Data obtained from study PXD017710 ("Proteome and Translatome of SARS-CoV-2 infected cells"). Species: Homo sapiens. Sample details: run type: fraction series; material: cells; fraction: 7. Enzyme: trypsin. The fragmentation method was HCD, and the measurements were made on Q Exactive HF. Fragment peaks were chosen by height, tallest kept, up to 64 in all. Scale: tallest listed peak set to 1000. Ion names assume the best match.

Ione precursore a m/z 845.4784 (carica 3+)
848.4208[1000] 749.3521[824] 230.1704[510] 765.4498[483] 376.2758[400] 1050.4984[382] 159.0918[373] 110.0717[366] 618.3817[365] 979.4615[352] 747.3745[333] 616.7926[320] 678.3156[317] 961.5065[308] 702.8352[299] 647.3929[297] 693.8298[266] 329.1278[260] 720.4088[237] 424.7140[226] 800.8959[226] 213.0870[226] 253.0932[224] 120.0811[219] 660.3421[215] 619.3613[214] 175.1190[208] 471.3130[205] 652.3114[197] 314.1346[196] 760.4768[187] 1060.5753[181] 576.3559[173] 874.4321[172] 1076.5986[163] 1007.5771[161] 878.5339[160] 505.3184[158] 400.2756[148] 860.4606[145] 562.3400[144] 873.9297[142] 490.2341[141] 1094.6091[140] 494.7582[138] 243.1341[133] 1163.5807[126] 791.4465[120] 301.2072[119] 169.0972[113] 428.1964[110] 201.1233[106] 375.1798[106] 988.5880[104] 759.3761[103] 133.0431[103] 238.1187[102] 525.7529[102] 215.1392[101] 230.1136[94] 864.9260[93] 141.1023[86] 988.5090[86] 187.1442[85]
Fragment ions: [(376.2758, "y1 +K[TMT6plex]"), (505.3184, "y2 +E"), (576.3559, "y3 +A"), (647.3929, "y4 +A"), (760.4768, "y5 +I"), (988.5880, "y7 +DI"), (301.2072, "b1 +[TMT6plex]-A"), (400.2756, "b2 +V"), (471.3130, "b3 +A"), (618.3817, "b4 +F"), (765.4498, "b5 +F"), (878.5339, "b6 +L"), (1007.5771, "b7 +E"), (1094.6091, "b8 +S"), (1076.5986, "b8-H2O"), (110.0717, "H immonium"), (120.0811, "F immonium"), (230.1704, "tag ion")]
First choice: [TMT6plex]-AVAFFLESIAMHDIIAAEK[TMT6plex]
Chance of being right: 0.99
Lower-ranked matches: none found
Bonds covered: 14 of 18; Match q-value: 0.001; Residues the ladder does not order: I9-H12, D13-I14